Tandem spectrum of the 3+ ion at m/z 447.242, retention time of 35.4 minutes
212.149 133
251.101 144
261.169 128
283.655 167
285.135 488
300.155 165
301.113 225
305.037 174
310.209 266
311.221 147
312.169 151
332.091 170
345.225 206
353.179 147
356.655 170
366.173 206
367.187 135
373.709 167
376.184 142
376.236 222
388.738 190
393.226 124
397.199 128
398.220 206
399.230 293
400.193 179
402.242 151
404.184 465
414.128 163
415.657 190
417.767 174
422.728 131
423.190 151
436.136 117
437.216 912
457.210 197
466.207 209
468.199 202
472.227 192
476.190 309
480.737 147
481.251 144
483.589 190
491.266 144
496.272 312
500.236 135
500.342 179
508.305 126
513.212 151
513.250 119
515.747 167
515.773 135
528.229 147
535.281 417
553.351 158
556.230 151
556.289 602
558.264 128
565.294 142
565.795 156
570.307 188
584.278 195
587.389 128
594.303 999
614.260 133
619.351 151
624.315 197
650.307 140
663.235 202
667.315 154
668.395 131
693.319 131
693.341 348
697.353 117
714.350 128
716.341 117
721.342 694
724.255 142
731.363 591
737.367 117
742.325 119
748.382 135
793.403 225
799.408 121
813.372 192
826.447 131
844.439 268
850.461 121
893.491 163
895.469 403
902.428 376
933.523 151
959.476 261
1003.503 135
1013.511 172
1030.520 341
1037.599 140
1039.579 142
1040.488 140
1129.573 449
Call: PLVADIHFHYK, very high
Monoisotopic mass: 1338.7085 Da | Bonds covered: 8 of 10 | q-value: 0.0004 | Source protein: 4-hydroxy-3-methylbut-2-en-1-yl diphosphate synthase (flavodoxin) (ispG, Q9A9W0) | Position in protein: 89-99 | Taxon: Caulobacter vibrioides | Neutral mass: 1338.704 Da | Peptide ends: one end was not made by the enzyme | Order taken from the database: P1-L2, Y10-K11
Identified fragments:
594.303 → y4
731.363 → y5
844.439 → y6
422.728 → y6(2+)
959.476 → y7
1030.520 → y8
1129.573 → y9
565.294 → y9(2+)
310.209 → b3
496.272 → b5
373.709 → b7(2+)
893.491 → b8
515.773 → b9(2+)
556.289 → y9-H2O(2+)
300.155 → ADI internal
398.220 → IHF internal
437.216 → ADIH internal
535.281 → IHFH internal
565.795 → y9(2+)+i

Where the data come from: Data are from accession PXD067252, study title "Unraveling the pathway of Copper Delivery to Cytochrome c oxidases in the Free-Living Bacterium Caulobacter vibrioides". Organism of origin: Caulobacter vibrioides NA1000. Conditions of this sample: strain: NA1000; material: whole cells. The proteins were cleaved with trypsin. Tandem mass spectra were obtained on timsTOF Pro.